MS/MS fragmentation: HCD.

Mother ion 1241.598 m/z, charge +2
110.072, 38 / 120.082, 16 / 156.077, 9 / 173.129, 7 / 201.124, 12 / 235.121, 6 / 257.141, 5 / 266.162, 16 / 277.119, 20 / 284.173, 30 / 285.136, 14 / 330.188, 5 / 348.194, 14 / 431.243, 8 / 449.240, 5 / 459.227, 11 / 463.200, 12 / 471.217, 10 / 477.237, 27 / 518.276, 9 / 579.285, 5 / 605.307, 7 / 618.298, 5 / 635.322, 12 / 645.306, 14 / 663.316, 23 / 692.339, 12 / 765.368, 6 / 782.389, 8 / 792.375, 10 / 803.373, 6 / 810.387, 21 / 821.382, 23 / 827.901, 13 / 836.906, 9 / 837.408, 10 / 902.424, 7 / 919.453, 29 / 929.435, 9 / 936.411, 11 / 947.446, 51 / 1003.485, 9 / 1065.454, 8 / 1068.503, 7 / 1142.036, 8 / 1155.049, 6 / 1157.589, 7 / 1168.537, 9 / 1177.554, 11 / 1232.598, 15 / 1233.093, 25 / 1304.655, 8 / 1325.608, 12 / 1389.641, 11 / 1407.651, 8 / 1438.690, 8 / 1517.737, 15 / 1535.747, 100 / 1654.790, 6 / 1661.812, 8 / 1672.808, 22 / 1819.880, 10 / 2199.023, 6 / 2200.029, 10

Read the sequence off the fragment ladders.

For precursor m/z 1241.598 and charge 2+: neutral mass 2481.181 Da.

y ions: C-terminus first, starting mass water plus a proton (19.018):
y2 284.173: +265.155 = a gap that could be H + K
y3 431.243: +147.070 = F
y4 518.276: +87.033 = S
y5 605.307: +87.031 = S
y6 692.339: +87.032 = S
y7 821.382: +129.043 = E
y8 936.411: +115.029 = D
y9 1065.454: +129.043 = E
y11 1325.608: +260.154 = a gap that could be F + L/I
y12 1438.690: +113.082 = L/I
y13 1535.747: +97.057 = P
y14 1672.808: +137.061 = H
y15 1819.880: +147.072 = F
From the last y ion to the whole peptide (MH+): 662.31 = an open gap

b ladder (N-terminus first), start = proton (1.007):
b2 201.124: +200.117 = a gap that could be L/I + S, or T + V
b3 348.194: +147.070 = F
b4 477.237: +129.043 = E
b5 663.316: +186.079 = W
b6 810.387: +147.071 = F
b7 947.446: +137.059 = H
b9 1157.589: +210.143 = a gap that could be L/I + P
b10 1304.655: +147.066 = F
b? 1661.812: +357.157 = an open gap
b? 2199.023: +537.211 = an open gap
Gap between the last b ion and the whole peptide (MH+, less water): 265.16 = a gap that could be H + K

Across the two ladders, b 1304.655 to the complement of y 1065.454: 113.09 = L/I

From these steps alone: <200.117>FEWFHPLFLEDESSSF<265.155>. L stands for leucine or isoleucine, which have the same mass.

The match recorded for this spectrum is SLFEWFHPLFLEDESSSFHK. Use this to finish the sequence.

200.117 = SL (calculated 200.116)
265.155 = HK (calculated 265.154)
Its calculated mass is 2481.164 Da, and the precursor gives 2481.181.

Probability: 99%
Peak identities: y13 at 1535.747 | b7 at 947.446 | immonium H at 110.072 | y2 at 284.173 | a7 at 919.453 | b4 at 477.237 | precursor-NH3^2 at 1233.093 | b5 at 663.316 | y7 at 821.382 | y14 at 1672.808 | b6 at 810.387 | internal FE at 277.119 | y2-H2O at 266.162 | immonium F at 120.082 | y13-H2O at 1517.737 | precursor-H2O^2 at 1232.598 | b3 at 348.194 | b5-H2O at 645.306 | internal FH at 285.136 | y14-H2O^2 at 827.901 | b2 at 201.124 | a5 at 635.322 | y11 at 1325.608 | y6 at 692.339 | internal FEW at 463.200 | y8 at 936.411 | b4-H2O at 459.227 | b6-H2O at 792.375 | internal WFH at 471.217 | y15 at 1819.880 | y14^2+i at 837.408 | b18+i at 2200.029 | b19^2 at 1168.537 | b7-H2O at 929.435 | y16^2 at 1003.485 | y4 at 518.276 | y14^2 at 836.906 | y3 at 431.243 | y9 at 1065.454 | b13 at 1661.812 | a6 at 782.389 | b10 at 1304.655 | y12 at 1438.690 | y5 at 605.307 | b9 at 1157.589 | a2 at 173.129 | internal HP at 235.121 | y7-H2O at 803.373 | b18 at 2199.023 | y14-H2O at 1654.790 | internal FH-CO at 257.141 | a4 at 449.240